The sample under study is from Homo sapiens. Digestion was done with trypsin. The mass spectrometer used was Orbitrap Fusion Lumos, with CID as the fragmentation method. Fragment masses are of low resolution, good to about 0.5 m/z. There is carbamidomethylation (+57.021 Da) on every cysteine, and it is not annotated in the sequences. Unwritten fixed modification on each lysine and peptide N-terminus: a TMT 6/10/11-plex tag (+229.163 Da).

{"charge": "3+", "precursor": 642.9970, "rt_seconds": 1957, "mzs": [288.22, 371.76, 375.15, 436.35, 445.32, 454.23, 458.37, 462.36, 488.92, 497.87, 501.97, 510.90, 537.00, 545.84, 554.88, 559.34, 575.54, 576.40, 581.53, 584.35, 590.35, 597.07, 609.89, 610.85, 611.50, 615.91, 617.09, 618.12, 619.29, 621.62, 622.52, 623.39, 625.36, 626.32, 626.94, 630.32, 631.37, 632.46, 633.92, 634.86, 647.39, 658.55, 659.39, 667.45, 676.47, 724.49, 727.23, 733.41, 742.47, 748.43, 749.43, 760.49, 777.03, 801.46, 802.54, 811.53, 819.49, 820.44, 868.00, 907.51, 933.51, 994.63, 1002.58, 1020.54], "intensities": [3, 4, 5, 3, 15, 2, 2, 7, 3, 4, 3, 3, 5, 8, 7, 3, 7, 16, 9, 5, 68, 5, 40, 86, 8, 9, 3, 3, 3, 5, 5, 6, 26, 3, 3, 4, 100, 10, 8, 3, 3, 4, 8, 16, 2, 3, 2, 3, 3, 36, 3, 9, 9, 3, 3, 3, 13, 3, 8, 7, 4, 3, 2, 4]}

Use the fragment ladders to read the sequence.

The precursor at m/z 642.9970, charge 3+, has a neutral mass of 1925.969 Da.

We read the y series from the C-terminus, starting from water plus a proton (19.018):
y2 288.22: +269.20 = a gap (could be L/I + R, in either order)
y4 462.36: +174.14 = perhaps S + S
y5 576.40: +114.04 = N
y6 647.39: +70.99 = A
y7 748.43: +101.04 = T
y8 819.49: +71.06 = A
y9 933.51: +114.02 = N
y10 1020.54: +87.03 = S
Difference between MH+ and the last y ion: 906.44 = an unassigned stretch

The b ladder begins at 1.007 (a proton) and is read from the N-terminus:
b(n) 659.39: +658.38 = an unassigned stretch
b(n) 760.49: +101.10 = T
b(n) 907.51: +147.02 = perhaps F, or M(+15.99)
b(n) 994.63: +87.12 = S

Result: [658.38]T[147.02]SNATAN[174.14][269.20], incomplete where a mass is shown.

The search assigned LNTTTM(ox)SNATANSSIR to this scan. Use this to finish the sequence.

(tmt)-LNTT accounts for the 658.38 gap (calc. 658.385).
M(ox) accounts for the 147.02 gap (calc. 147.035).
SS accounts for the 174.14 gap (calc. 174.064).
IR accounts for the 269.20 gap (calc. 269.185).
Total: 1925.968 Da calculated, 1925.969 Da from the precursor.

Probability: 0.99
Peaks accounted for:
288.22 y2
445.32 y4-NH3
462.36 y4
510.90 y10^2
545.84 b8-H2O^2
559.34 y5-NH3
576.40 y5
581.53 b9-H2O^2
584.35 y11^2
590.35 b9^2
630.32 y6-NH3
647.39 y6
659.39 b4
667.45 b11-H2O^2
733.41 b12^2
742.47 b5-H2O
748.43 y7
749.43 y7 13C
760.49 b5
777.03 b13^2
819.49 y8
907.51 b6
933.51 y9
994.63 b7
1020.54 y10